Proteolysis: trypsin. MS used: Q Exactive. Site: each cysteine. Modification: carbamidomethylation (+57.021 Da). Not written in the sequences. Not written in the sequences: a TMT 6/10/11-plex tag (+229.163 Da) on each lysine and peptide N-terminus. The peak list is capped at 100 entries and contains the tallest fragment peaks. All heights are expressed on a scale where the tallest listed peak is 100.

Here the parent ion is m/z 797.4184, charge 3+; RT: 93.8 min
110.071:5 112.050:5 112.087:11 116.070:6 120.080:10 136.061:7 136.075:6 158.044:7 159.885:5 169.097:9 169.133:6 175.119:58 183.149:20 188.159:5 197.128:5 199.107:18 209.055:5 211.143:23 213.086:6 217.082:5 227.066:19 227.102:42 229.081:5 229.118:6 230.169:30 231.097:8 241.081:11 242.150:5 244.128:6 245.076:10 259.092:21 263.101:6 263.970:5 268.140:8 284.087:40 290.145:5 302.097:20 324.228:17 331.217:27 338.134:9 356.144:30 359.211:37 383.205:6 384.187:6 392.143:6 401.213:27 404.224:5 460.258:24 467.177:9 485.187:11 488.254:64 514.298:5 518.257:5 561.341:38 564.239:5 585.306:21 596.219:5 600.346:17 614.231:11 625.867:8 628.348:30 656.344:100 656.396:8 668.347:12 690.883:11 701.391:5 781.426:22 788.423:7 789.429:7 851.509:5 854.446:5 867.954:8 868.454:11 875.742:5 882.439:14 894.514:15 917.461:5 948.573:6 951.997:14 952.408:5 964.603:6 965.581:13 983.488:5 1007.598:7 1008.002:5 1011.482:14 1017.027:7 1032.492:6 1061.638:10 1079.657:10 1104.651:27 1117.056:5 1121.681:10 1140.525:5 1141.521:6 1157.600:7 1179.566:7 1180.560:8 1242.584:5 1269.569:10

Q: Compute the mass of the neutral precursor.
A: 2389.233 Da, which is the difference m/z − 1.00728 multiplied by 3.

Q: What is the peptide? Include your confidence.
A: {"EEPAPEEEEPLLLQRPER": "99%"}

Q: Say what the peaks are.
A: 175.119 y1, 401.213 y3, 1121.681 y9, 561.341 y9^2, 625.867 y10^2, 867.954 y14^2, 951.997 y16^2, 359.211 b1, 488.254 b2, 585.306 b3, 656.344 b4, 882.439 b6, 1011.482 b7, 1140.525 b8, 1269.569 b9, 383.205 y3-H2O, 384.187 y3-NH3, 668.347 y5-NH3, 781.426 y6-NH3, 894.514 y7-NH3, 1007.598 y8-NH3, 1104.651 y9-NH3, 1008.002 y17-NH3^2, 331.217 a1, 460.258 a2, 628.348 a4, 854.446 a6, 983.488 a7, 169.097 PA internal, 183.149 PL-CO internal, 199.107 EP-CO internal, 211.143 PL internal, 227.102 EP internal, 231.097 EE-CO internal, 241.081 EE-H2O internal, 242.150 LQ internal, 259.092 EE internal, 324.228 PLL internal, 338.134 PEE-H2O internal, 356.144 PEE internal, 485.187 PEEE internal, 614.231 PEEEE internal, 112.087 immonium R-NH3, 230.169 tag ion, 868.454 y14^2 M+1, 1141.521 b8 M+1

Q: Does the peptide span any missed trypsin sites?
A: None were missed.

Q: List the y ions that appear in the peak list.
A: y1, y3, y9, y10, y14 and y16.